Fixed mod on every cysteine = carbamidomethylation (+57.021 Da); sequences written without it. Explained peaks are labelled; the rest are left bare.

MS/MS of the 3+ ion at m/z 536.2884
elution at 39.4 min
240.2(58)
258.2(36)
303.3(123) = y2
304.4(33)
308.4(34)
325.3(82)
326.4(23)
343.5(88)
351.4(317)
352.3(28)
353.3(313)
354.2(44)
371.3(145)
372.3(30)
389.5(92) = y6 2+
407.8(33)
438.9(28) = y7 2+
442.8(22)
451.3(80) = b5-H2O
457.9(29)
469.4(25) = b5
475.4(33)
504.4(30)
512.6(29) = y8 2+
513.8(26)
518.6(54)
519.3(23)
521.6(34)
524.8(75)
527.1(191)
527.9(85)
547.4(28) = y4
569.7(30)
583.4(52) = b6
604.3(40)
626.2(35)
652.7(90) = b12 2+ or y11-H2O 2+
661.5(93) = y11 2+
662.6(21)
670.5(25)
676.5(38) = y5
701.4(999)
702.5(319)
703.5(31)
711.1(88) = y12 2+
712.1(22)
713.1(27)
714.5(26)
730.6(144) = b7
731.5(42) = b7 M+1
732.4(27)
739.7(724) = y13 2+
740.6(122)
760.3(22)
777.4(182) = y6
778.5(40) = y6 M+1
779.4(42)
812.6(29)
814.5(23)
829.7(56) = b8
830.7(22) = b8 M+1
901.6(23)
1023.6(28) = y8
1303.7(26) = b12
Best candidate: KGVAINFVTEEDKR as its M+1 isotope (tentative); else KGVAIN[Deamidated]FVTEEDKR (doubtful)
Either deamidation, or the instrument picked a heavier isotope.
From protein: Eukaryotic initiation factor 4A-II (Eif4a2, P10630)
Protein positions: 370-383
Protein's organism: Mus musculus
Measured neutral mass: 1605.843 Da (M+1 peak)

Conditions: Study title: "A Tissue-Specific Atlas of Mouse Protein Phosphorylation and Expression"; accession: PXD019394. Biological source: Mus musculus. The sample: run type: fraction series; material: brain; extract: whole proteome, in-gel tryptic digest; fraction: 8. The protease used was trypsin. Peptides were fragmented with CID and the spectra were recorded on LTQ Orbitrap. The fragment scans are low resolution (about ±0.5 m/z).